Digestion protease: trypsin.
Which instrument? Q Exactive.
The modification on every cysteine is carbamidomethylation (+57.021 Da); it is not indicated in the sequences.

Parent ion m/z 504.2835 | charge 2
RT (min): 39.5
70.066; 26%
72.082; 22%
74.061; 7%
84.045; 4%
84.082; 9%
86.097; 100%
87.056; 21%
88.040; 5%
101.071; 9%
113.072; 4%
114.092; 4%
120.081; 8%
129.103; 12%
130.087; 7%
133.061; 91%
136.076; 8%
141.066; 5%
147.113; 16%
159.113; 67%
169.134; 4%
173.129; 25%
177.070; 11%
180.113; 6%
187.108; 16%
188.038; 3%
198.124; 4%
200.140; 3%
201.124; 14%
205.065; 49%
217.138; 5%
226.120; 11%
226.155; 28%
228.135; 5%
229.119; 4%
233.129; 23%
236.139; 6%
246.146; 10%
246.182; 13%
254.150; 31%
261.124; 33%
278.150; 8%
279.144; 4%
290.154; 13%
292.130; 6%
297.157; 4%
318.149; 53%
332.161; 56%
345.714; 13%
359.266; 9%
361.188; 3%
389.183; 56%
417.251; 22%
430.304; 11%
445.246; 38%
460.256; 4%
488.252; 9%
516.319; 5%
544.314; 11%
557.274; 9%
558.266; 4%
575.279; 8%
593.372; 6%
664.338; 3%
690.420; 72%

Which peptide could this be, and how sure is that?
1. M[+15.9949]GIPYAIVK (0.99)

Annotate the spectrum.
70.066 = immonium P; 72.082 = immonium V; 84.082 = immonium K-17; 86.097 = immonium L/I; 129.103 = y1-18; 130.087 = y1-17; 136.076 = immonium Y; 141.066 = b2-64; 147.113 = y1; 177.070 = a2; 205.065 = b2; 246.182 = y2; 254.150 = b3-64; 290.154 = a3; 318.149 = b3; 332.161 = int(PYA); 345.714 = y6(2+); 359.266 = y3; 430.304 = y4; 445.246 = int(IPYA); 544.314 = int(PYAIV); 593.372 = y5; 690.420 = y6

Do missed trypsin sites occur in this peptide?
No, none.

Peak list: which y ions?
y1, y2, y3, y4, y5 and y6.

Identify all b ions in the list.
b2 and b3.